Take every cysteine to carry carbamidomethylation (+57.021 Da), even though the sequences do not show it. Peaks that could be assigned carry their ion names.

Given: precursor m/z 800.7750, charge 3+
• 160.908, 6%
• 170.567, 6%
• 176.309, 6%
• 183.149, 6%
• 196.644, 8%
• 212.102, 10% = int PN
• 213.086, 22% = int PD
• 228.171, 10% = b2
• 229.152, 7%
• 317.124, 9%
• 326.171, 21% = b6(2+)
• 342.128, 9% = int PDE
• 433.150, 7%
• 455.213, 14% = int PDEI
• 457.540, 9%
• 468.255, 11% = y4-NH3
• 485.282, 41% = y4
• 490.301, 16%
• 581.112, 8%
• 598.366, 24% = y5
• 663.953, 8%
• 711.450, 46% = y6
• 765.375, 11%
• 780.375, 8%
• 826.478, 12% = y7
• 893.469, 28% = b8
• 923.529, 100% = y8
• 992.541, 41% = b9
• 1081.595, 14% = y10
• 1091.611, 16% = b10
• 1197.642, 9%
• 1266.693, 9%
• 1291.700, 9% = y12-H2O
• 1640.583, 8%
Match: VKPNPDEIVVLDGTPDILPNVR
Confidence: 0.99
Modifications: none | Molecular formula: C107H178N28O34 | Calculated monoisotopic mass: 2399.3060 Da | Precursor mass error: -1.2 ppm | Share of listed intensity explained: 75% | Bonds covered: 11 of 21 | Source protein: Phosphoenolpyruvate synthase (Fjoh_2387, A5FHA8) | Neutral mass: 2399.303 Da | Order taken from the database: V1-K2, P3-D6, E7-I8, L11-D12, G13-T14, P19-R22

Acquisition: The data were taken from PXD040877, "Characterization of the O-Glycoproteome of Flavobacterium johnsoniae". The sample was taken from Flavobacterium johnsoniae UW101. Recorded for this sample: strain: UW101; extract: SDS-PAGE gel bands, trypsin digest. Proteins were subjected to digestion with trypsin. Mass spectrometer used: Orbitrap Fusion Lumos.